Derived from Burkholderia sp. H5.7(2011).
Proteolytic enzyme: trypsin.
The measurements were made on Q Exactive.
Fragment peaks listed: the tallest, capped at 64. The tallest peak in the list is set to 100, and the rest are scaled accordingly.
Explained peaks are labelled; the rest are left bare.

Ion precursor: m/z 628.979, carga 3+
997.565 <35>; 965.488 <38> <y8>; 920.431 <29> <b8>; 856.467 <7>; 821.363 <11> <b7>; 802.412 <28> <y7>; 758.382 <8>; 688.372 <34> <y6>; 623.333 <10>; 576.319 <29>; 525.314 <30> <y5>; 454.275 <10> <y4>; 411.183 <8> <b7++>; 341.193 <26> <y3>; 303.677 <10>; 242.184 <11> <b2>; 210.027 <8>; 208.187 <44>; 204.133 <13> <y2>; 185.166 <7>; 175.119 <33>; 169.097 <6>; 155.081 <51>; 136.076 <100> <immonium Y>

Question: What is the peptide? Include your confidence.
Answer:
* LKESM(+15.99)DTVYNYALHGK: 99%

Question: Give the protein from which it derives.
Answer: Cytochrome c5 family protein (C5615_08725, A0A2S8IZ02, Burkholderia cepacia), residues 260 to 275 (other genes whose proteins hold it: 1).

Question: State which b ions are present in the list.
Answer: b2, b7 and b8.

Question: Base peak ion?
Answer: m/z 136.076 represents immonium Y, namely the immonium ion of tyrosine.

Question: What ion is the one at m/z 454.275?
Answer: The peak at m/z 454.275 is y4: the last 4 residues (LHGK), charge 1+.